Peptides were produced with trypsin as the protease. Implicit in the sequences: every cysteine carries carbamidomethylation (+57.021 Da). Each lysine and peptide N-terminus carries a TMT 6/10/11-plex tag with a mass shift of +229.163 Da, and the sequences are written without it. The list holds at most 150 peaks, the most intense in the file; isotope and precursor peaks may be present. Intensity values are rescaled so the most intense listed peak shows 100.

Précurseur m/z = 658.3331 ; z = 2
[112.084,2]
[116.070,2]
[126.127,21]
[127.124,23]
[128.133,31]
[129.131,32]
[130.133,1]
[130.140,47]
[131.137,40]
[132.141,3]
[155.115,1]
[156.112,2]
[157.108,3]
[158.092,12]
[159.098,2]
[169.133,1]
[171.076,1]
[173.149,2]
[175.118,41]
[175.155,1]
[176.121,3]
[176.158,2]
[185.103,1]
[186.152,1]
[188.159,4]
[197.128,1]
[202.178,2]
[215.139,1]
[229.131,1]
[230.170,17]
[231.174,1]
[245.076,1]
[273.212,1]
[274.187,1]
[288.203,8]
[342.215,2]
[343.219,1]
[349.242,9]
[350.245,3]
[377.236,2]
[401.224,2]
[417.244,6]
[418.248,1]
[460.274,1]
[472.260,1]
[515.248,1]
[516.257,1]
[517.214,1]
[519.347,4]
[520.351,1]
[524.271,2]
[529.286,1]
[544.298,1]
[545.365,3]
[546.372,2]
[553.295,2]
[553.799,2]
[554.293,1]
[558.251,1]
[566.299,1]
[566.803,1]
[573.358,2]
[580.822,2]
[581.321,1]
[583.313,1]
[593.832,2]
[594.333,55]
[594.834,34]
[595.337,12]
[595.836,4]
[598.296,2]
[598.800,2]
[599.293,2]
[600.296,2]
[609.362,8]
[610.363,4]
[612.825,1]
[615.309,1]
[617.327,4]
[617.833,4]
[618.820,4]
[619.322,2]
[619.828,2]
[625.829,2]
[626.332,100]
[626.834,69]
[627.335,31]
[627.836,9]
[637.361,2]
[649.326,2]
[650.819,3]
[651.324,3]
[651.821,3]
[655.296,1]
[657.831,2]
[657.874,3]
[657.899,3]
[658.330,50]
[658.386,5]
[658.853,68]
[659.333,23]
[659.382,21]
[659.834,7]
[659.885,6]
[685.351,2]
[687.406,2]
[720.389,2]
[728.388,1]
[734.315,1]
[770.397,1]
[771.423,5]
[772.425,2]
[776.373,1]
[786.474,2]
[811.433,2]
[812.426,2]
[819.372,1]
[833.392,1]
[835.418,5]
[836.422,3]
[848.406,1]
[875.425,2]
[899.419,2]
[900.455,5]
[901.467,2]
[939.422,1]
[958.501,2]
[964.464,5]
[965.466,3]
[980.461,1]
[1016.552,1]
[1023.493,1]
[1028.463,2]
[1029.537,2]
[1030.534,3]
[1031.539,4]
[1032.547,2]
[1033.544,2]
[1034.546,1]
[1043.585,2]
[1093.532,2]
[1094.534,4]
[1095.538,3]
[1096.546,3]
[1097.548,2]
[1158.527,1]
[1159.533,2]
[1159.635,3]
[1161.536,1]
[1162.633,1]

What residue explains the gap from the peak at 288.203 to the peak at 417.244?
The residue matching the gap of 129.041 is glutamate (E), residue mass 129.043.

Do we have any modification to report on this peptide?
Yes. On the peptide: oxidation on M2 and oxidation on M4.

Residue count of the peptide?
8 residues in total.

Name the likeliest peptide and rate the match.
FM(+15.99)IM(+15.99)DELR (99%)

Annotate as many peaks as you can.
m/z 175.12: y1 +R
m/z 288.20: y2 +L
m/z 417.24: y3 +E
m/z 939.42: y7
m/z 377.24: b1 +F
m/z 524.27: b2 +M(+15.99)
m/z 637.36: b3 +I
m/z 899.42: b5 +M(+15.99)D
m/z 1028.46: b6 +E
m/z 157.11: y1-H2O
m/z 158.09: y1-NH3
m/z 515.25: y4-NH3
m/z 615.31: y5-CH4SO
m/z 728.39: y6-CH4SO
m/z 875.43: y7-CH4SO
m/z 460.27: b2-CH4SO
m/z 573.36: b3-CH4SO
m/z 720.39: b4-CH4SO
m/z 835.42: b5-CH4SO
m/z 964.46: b6-CH4SO
m/z 349.24: a1
m/z 609.36: a3
m/z 626.33: precursor-CH4SO^2
m/z 649.33: precursor-H2O^2
m/z 658.33: precursor^2
m/z 230.17: cleaved tag
m/z 126.13: reporter
m/z 127.12: reporter
m/z 128.13: reporter
m/z 129.13: reporter
m/z 130.13: reporter
m/z 130.14: reporter
m/z 131.14: reporter
m/z 132.14: reporter isotope
m/z 176.12: y1 isotope
m/z 231.17: cleaved tag isotope
m/z 350.25: a1 isotope
m/z 418.25: y3 isotope
m/z 610.36: a3 isotope
m/z 626.83: precursor-CH4SO^2 isotope
m/z 627.34: precursor-CH4SO^2 2nd isotope
m/z 627.84: precursor-CH4SO^2 3rd isotope
m/z 836.42: b5-CH4SO isotope
m/z 965.47: b6-CH4SO isotope

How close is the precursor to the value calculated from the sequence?
Calculated m/z: 658.3330; error: +0.1 ppm.

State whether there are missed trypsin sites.
No site was missed.

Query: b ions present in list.
b1, b2, b3, b5 and b6.

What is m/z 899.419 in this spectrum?
The signal at m/z 899.419 is annotated b5: the first 5 residues (FMIMD), charge 1+.